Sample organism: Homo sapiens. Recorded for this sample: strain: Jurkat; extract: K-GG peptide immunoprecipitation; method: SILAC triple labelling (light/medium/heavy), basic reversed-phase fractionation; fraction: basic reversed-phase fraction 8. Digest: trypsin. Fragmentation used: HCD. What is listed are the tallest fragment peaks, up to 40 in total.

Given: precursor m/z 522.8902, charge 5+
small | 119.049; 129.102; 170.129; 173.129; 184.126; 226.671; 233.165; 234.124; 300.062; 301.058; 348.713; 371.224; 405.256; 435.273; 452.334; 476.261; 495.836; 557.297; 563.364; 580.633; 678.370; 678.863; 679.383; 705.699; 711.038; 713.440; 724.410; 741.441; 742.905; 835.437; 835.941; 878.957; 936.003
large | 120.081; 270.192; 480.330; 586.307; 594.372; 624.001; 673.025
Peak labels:
y14^3+: 586.307
F immonium: 120.081
b5: 594.372
y15^3+: 624.001
b2: 270.192
b4: 480.330
y16^3+: 673.025
b6: 741.441
b3^2+: 184.126
y14^2+: 878.957
y13^3+: 557.297
y17^3+: 711.038
a4: 452.334
y4: 563.364
y13^2+ M+1: 835.941
b6-17: 724.410
y7^2+: 476.261
y3: 435.273
y13^2+: 835.437
b6^2+: 371.224
Leading candidate: RLPLNFLSGEKFKEC(+57.02)LDKFLR (confidence 99%)
Mods: carbamidomethylation on C15 | Molecular formula: C120H192N32O31S | Precursor error: -0.2 ppm | Share of listed intensity explained: 79% | Taxon: Homo sapiens | Residues whose order the peaks leave open: R1-L2, G9-E14, C15-D17, F19-R21